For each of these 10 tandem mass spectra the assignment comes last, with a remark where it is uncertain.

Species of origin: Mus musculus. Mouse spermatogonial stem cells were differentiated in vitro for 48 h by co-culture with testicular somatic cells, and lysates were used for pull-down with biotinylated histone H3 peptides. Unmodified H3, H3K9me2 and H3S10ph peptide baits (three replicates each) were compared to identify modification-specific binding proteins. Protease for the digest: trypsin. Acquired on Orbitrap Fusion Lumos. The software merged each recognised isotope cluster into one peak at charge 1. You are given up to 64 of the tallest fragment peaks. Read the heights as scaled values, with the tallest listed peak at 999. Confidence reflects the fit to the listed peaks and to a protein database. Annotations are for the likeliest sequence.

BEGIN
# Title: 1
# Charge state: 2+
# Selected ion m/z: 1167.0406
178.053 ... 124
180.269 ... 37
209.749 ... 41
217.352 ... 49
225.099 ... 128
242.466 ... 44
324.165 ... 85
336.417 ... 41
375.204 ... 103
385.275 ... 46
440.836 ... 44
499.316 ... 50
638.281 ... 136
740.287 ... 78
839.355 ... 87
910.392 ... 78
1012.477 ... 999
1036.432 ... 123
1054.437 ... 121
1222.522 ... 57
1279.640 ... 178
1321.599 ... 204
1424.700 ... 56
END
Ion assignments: y3 +PMK (375.204), y9 (1012.477), y12 +PAV (1279.640), b2 +SH (225.099), b3 +V (324.165), b7 (740.287), b8 +V (839.355), b9 +A (910.392), b11 +GS (1054.437), b13 +PA (1222.522), b14 +V (1321.599), b11-H2O (1036.432), internal PPAEQD (638.281)
Putative peptide: SHVEDGDVAGSPAVPPAEQDPMK
Estimated confidence: good, 90%

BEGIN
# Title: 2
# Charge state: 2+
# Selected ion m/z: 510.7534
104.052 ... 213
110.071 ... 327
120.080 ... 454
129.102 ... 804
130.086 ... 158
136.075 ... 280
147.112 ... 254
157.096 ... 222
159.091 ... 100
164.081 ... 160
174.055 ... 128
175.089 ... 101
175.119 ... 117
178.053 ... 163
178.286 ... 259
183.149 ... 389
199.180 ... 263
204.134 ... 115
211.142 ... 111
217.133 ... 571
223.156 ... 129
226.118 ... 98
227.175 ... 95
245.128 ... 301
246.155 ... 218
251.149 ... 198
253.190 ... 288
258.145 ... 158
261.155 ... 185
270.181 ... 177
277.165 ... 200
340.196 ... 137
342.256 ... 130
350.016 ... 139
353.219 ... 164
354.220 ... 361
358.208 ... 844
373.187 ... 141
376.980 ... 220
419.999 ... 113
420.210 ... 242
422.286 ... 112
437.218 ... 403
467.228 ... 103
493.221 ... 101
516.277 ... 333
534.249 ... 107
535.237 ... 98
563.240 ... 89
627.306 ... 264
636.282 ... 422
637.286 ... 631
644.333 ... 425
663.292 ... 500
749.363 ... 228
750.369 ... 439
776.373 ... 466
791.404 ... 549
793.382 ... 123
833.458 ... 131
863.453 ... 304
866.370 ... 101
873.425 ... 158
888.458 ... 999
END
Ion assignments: y1 +K (147.112), y2 +N (261.155), y5 +DAS (534.249), y6 +E (663.292), y7 +I (776.373), y8 +P (873.425), y8^2 (437.218), b2 +FP (245.128), b3 +I (358.208), y1-H2O (129.102), y1-NH3 (130.086), b3-H2O (340.196), a2 (217.133), immonium F (120.080)
Putative peptide: FPIEDASNK
Estimated confidence: firm, 99%

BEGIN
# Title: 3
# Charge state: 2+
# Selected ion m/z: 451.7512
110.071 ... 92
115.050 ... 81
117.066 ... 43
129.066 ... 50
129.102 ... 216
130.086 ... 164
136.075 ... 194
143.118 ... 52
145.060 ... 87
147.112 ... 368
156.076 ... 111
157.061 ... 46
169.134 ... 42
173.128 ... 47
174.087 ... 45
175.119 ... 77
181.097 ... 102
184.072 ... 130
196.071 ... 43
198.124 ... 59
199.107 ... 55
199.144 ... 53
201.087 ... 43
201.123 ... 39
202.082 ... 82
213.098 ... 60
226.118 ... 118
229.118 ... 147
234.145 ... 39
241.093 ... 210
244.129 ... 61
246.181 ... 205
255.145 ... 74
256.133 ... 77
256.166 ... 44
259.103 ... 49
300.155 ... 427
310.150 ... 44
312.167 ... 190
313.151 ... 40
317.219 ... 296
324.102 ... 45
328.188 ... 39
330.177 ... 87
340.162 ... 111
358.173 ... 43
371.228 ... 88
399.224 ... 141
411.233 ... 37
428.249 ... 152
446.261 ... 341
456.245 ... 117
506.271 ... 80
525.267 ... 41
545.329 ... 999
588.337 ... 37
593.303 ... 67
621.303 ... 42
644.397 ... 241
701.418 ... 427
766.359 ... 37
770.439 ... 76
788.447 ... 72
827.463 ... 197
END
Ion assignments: y1 +K (147.112), y5 (588.337), y6 +I (701.418), y7 +S (788.447), b2 +NS (202.082), b4 +IL (428.249), y1-H2O (129.102), y1-NH3 (130.086), y2-NH3 (244.129), y3-H2O (358.173), y7-H2O (770.439), b2-H2O (184.072), a2 (174.087), internal LVD (328.188)
Putative peptide: NSILVDNK
Estimated confidence: fair, 65%
Could also be: NISLVDNK [speculative, 10%]
The peaks leave doubt about the order of one residue pair.

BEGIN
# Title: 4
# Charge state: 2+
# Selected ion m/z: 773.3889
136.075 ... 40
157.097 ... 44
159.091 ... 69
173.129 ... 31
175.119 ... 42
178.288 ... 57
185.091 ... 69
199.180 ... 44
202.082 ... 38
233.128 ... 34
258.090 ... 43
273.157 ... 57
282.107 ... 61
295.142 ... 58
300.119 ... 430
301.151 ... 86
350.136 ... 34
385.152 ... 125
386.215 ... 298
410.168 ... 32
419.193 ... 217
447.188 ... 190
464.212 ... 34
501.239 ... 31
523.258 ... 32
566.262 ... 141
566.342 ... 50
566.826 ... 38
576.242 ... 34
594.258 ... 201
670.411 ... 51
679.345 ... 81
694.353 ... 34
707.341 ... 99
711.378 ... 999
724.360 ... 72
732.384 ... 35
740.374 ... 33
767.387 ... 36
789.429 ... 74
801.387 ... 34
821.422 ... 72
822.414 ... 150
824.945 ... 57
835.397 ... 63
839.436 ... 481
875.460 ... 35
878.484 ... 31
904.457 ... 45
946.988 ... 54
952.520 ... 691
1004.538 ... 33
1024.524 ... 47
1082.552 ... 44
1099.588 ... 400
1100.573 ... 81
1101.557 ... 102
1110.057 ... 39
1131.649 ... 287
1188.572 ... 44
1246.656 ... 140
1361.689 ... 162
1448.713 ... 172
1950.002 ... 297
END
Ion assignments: y1 +R (175.119), y4 +GGP (386.215), y5 +D (501.239), y7 +PL (711.378), y8 +Q (839.436), y9 +L (952.520), y10 +F (1099.588), y11 +F (1246.656), y12 +D (1361.689), y13 +S (1448.713), b2 +PS (185.091), b3 +D (300.119), b4 +F (447.188), b5 +F (594.258), b6 +L (707.341), b7 +Q (835.397), y7-NH3 (694.353), y8-H2O (821.422), y8-NH3 (822.414), y10-NH3 (1082.552), b3-H2O (282.107), b5-H2O (576.242), a2 (157.097), a4 (419.193), a5 (566.262), a6 (679.345), internal FF (295.142), internal SDF (350.136), internal DFF (410.168), internal DFFL (523.258)
Putative peptide: PSDFFLQPLDGGPR
Estimated confidence: firm, 99%

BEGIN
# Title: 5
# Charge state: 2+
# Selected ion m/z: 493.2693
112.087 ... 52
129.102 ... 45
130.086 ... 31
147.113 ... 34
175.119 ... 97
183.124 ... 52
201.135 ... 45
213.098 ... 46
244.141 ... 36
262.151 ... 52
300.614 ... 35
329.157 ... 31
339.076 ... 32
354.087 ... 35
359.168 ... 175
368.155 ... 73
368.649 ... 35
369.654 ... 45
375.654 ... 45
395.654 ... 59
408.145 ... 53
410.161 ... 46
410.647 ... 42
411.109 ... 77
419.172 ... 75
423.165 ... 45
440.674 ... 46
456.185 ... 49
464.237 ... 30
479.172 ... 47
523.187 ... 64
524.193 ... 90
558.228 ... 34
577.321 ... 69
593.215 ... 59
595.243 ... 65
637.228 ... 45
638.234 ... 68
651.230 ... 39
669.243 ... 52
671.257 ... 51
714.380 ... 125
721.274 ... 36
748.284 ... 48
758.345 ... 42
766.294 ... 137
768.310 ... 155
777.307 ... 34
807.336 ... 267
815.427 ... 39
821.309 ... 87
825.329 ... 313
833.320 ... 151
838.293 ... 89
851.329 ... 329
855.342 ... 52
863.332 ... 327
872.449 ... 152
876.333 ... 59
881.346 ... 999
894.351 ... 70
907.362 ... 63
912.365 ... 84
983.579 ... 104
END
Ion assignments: y1 +K (147.113), y4 +EST (464.237), y5 +L (577.321), y6 +H (714.380), y7 +T (815.427), y8 +G (872.449), y1-H2O (129.102), y1-NH3 (130.086)
Putative peptide: IGTHLESTK
Estimated confidence: good, 90%

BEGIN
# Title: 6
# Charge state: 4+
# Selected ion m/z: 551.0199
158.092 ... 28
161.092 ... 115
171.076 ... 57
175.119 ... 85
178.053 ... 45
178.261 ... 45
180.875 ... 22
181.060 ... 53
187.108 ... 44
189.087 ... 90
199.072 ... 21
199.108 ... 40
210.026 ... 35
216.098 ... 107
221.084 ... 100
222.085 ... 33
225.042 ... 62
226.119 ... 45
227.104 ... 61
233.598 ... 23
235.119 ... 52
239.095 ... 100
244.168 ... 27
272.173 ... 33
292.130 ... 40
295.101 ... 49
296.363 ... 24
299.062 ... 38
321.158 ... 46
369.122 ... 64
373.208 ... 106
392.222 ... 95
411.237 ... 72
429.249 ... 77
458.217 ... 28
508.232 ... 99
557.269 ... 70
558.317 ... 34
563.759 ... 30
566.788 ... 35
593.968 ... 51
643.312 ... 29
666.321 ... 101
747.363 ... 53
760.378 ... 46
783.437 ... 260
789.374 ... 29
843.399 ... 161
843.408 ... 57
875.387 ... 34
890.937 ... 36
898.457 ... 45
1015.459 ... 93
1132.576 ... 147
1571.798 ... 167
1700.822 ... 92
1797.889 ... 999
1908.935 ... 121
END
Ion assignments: y3 +PEK (373.208), y3^2 (187.108), y7 (783.437), y7^2 (392.222), y8 +D (898.457), y10 +PH (1132.576), y10^2 (566.788), y14 (1571.798), y15 +E (1700.822), y16 +P (1797.889), b2 +ST (189.087), y16-NH3^2 (890.937), y17-NH3 (1908.935), b2-H2O (171.076), a2 (161.092), internal PE-CO (199.108), internal SQ (216.098), internal QP (226.119), internal PE (227.104), internal PH (235.119), internal PQGK (411.237), internal PESSHK (666.321)
Putative peptide: STSQPESSHKPHDPQGKPEK
Estimated confidence: good, 90%

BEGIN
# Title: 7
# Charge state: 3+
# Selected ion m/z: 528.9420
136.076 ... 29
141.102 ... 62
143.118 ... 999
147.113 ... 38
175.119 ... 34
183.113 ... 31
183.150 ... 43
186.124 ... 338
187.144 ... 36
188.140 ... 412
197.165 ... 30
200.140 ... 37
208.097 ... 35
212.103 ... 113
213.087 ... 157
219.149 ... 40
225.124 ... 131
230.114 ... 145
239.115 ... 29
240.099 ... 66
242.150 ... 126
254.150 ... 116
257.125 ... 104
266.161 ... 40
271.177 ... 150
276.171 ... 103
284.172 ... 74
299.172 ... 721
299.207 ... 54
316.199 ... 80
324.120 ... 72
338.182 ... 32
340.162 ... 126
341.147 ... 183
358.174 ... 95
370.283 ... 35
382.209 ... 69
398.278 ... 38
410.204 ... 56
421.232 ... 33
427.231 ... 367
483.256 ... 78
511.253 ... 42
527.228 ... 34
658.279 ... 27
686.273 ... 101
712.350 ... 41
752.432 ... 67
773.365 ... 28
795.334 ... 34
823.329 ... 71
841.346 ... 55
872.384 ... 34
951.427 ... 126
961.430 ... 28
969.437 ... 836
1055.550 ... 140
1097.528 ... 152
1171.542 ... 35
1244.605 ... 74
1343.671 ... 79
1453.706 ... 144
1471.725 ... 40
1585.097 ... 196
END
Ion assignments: y1 +K (147.113), y2 +H (284.172), y3 +H (421.232), y6 +GSF (712.350), y7 +C[Carbamidomethyl] (872.384), y8 +P (969.437), y9 +K (1097.528), y10 +F (1244.605), y11 +V (1343.671), y12 +Q (1471.725), b2 +IQ (242.150), y2-H2O (266.161), y8-H2O (951.427), y12-H2O (1453.706), b2-NH3 (225.124), internal PC[Carbamidomethyl]GSFH (686.273)
Putative peptide: IQVFKPC[Carbamidomethyl]GSFHHK
Estimated confidence: firm, 99%

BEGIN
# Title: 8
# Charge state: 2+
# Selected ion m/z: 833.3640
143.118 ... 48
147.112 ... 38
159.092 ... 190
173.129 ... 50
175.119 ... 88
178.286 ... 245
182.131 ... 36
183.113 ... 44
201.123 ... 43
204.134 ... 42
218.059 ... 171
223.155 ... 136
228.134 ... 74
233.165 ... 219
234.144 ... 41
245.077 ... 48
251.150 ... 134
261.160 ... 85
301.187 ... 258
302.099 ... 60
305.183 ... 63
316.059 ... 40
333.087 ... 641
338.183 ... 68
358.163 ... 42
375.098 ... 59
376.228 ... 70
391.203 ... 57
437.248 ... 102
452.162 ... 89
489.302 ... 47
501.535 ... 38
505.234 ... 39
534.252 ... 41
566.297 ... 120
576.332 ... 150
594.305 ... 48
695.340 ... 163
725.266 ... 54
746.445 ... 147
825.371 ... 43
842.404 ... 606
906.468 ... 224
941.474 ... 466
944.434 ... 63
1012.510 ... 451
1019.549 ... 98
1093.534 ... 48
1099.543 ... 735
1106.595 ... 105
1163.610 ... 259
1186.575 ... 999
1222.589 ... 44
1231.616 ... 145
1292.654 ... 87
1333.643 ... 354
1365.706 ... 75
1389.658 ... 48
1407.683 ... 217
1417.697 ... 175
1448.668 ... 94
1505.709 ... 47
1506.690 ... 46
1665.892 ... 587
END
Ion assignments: y1 +R (175.119), y2 +Y (338.183), y3 +V (437.248), y4 +E (566.297), y5 +E (695.340), y6 +F (842.404), y7 +V (941.474), y8 +A (1012.510), y9 +S (1099.543), y10 +S (1186.575), y11 +F (1333.643), y12 +D (1448.668), b2 +C[Carbamidomethyl]G (218.059), b3 +D (333.087), y6-NH3 (825.371), internal EEV (358.163)
Putative peptide: C[Carbamidomethyl]GDFSSAVFEEVYR
Estimated confidence: firm, 99%

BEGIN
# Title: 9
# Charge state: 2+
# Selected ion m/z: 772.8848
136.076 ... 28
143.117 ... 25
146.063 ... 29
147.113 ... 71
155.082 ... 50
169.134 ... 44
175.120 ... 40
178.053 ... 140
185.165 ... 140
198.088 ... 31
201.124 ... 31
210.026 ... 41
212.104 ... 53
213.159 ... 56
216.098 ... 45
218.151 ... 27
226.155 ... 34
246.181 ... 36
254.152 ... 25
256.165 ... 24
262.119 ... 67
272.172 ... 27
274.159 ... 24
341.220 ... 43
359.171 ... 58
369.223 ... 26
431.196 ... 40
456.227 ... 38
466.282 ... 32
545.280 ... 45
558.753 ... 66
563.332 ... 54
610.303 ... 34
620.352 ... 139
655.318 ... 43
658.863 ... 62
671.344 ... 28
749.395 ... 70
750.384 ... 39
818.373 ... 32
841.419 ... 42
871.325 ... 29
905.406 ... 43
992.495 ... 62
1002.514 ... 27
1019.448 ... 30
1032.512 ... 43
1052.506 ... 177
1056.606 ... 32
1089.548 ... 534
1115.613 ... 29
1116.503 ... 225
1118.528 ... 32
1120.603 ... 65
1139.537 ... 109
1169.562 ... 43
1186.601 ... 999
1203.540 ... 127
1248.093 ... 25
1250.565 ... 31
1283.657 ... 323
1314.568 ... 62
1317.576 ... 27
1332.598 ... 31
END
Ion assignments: y1 +R (175.120), y2 +P (272.172), y3 +P (369.223), y4 +P (466.282), y5 +P (563.332), y6 +G (620.352), y7 +E (749.395), y9 +GW (992.495), y10 +P (1089.548), y10^2 (545.280), y11 +P (1186.601), y12 +P (1283.657), b3 +FGG (262.119), b4 +P (359.171), b5 +P (456.227), b7 +PG (610.303), y11-NH3 (1169.562), internal GP (155.082), internal GGP (212.104)
Putative peptide: FGGPPPGWEGPPPPR
Estimated confidence: firm, 99%

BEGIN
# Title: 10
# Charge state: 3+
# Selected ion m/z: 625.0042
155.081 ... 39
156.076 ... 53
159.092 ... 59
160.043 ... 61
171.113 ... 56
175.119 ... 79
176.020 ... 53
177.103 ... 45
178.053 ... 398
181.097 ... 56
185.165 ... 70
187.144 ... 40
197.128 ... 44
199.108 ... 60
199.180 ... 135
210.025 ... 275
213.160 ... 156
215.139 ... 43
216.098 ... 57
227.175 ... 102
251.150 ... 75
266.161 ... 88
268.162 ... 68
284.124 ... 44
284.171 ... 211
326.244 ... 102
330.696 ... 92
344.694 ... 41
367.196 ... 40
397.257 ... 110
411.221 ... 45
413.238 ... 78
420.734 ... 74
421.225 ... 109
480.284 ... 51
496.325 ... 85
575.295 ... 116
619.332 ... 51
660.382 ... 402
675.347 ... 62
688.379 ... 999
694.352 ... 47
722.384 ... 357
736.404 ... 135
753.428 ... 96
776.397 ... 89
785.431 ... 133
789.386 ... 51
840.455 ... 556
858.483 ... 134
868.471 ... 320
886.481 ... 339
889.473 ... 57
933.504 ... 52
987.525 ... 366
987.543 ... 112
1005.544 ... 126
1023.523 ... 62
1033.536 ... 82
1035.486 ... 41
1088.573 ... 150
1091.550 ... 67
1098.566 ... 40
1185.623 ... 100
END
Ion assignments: y2 +HK (284.171), y3 +L (397.257), y4 +V (496.325), y6 +QE (753.428), y7 +S (840.455), y7^2 (420.734), y8 +F (987.525), y9 +T (1088.573), y10 +P (1185.623), b3 +YTR (421.225), b5 +PG (575.295), b6 +L (688.379), b6^2 (344.694), b7 +P (785.431), b8 +T (886.481), b9 +F (1033.536), y2-H2O (266.161), y6-NH3 (736.404), b8-H2O (868.471), a6 (660.382), a8 (858.483), prec-NH3^3 (619.332), internal PG (155.081), internal GL (171.113), internal PT-H2O (181.097), internal VL-CO (185.165), internal PT (199.108), internal VL (213.160), internal SQ (216.098), internal LH (251.150)
Putative peptide: YTRPGLPTFSQEVLHK
Estimated confidence: firm, 99%